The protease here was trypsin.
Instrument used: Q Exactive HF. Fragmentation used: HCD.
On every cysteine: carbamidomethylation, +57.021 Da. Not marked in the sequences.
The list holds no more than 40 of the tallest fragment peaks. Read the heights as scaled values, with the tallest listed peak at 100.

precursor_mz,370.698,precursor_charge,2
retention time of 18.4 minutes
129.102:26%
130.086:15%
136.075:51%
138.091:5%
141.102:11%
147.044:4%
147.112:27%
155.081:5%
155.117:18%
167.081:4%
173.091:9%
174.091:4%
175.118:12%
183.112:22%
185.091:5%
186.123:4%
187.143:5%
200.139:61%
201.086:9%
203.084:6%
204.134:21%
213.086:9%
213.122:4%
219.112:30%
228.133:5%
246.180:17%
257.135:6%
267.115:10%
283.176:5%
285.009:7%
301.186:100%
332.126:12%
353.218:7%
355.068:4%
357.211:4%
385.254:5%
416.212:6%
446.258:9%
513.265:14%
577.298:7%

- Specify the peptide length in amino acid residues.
  Peptide length = 7 residues.

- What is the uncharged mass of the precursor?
  In daltons, 739.381, from (m/z − 1.00728) × 2.

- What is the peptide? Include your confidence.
  NLPDPGK - almost certain

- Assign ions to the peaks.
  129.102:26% y1-18
130.086:15% y1-17
136.075:51% none
138.091:5% none
141.102:11% none
147.044:4% none
147.112:27% y1
155.081:5% internal-PG
155.117:18% none
167.081:4% none
173.091:9% none
174.091:4% none
175.118:12% none
183.112:22% none
185.091:5% internal-PD-28
186.123:4% y2-18
187.143:5% none
200.139:61% a2
201.086:9% none
203.084:6% none
204.134:21% y2
213.086:9% internal-PD
213.122:4% none
219.112:30% none
228.133:5% b2
246.180:17% none
257.135:6% y5(2+)
267.115:10% none
283.176:5% y3-18
285.009:7% none
301.186:100% y3
332.126:12% none
353.218:7% none
355.068:4% none
357.211:4% none
385.254:5% none
416.212:6% y4
446.258:9% none
513.265:14% y5
577.298:7% none